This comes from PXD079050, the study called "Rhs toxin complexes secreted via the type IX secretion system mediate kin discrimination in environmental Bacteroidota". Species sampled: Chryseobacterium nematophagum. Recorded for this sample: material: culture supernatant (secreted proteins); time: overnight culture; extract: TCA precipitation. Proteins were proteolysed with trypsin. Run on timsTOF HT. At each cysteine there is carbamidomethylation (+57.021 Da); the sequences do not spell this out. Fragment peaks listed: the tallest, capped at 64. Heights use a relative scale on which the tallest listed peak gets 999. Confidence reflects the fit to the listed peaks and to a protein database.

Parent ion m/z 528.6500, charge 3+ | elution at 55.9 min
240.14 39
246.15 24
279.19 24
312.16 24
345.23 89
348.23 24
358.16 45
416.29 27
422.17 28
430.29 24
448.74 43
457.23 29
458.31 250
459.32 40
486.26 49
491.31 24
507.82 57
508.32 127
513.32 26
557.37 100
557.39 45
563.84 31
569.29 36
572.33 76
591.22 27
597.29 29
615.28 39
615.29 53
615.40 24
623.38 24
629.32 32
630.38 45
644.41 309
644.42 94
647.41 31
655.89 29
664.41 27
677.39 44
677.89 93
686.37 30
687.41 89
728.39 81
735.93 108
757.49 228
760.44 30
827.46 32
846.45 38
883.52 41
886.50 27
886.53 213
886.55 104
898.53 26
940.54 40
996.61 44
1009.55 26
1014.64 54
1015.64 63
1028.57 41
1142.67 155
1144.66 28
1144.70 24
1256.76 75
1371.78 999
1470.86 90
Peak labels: {"y2": 246.15, "y5^2+": 279.19, "y3": 345.23, "internal-DIE": 358.16, "internal-VDIE": 457.23, "y4": 458.31, "internal-DIEK": 486.26, "y9^2+": 507.82, "y5": 557.37, "y6": 644.41, "y12-H2O^2+": 677.39, "y12-NH3^2+": 677.89, "y13^2+": 735.93, "y7": 757.49, "b7": 827.46, "y8": 886.53, "b8": 940.54, "y9-H2O": 996.61, "b9-H2O": 1009.55, "y9": 1014.64, "y9 iso1": 1015.64, "y11": 1256.76, "y12": 1371.78, "y13": 1470.86}
Top candidate: LVDIEKELSVIVAR
Probability: 0.99
Other possibilities: none
Elemental formula: C71H126N18O22
Monoisotopic mass: 1582.9294 Da
Precursor mass error: -0.8 ppm
Share of listed intensity explained: 63%
Backbone bonds with an ion: 11 of 13
Residues whose order the peaks leave open: I4-E5, A13-R14